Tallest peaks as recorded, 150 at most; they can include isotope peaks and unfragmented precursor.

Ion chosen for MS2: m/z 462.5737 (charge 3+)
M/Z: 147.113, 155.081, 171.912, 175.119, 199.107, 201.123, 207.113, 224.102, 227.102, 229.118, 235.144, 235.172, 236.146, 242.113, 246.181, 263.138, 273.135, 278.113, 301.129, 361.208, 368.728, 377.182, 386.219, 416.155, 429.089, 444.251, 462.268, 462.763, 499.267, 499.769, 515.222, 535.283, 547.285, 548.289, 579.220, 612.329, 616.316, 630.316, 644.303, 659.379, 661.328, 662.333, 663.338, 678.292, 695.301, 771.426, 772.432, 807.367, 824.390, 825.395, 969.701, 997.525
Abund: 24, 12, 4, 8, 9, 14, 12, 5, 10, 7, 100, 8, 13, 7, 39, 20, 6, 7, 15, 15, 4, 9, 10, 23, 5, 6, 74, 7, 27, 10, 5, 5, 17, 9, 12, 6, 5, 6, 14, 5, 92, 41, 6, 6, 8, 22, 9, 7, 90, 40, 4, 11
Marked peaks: 147.113 (y1) | 155.081 (b2) | 224.102 (b3-18) | 242.113 (b3) | 386.219 (y6^2) | 499.267 (y8^2) | 499.769 (y8^2+i) | 616.316 (y10^2) | 771.426 (y6) | 772.432 (y6+i) | 997.525 (y8)
Proposed peptides:
  GPSFPEPLREEK | fairly confident, 90%
Mods: none; Calculated mass: 1384.6987 Da; Explained intensity: 15%; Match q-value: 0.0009; Protein's organism: Cricetulus griseus; Measured neutral mass: 1384.699 Da
Further peaks fit a co-eluting peptide: VYNWDVK/2 at m/z 462.23, with 246.181 (y2) | 263.138 (b2) | 361.208 (y3) | 377.182 (b3) | 547.285 (y4) | 661.328 (y5) | 824.390 (y6)

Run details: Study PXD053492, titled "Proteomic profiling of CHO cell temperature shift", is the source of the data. Taxonomy: Cricetulus griseus. The sample: strain: CHO-K1 (monoclonal antibody producing); material: cells; medium: SFM-II; treatment: temperature shift to 31 °C. Peptides were generated by digestion with trypsin. Measured on Orbitrap Eclipse (HCD).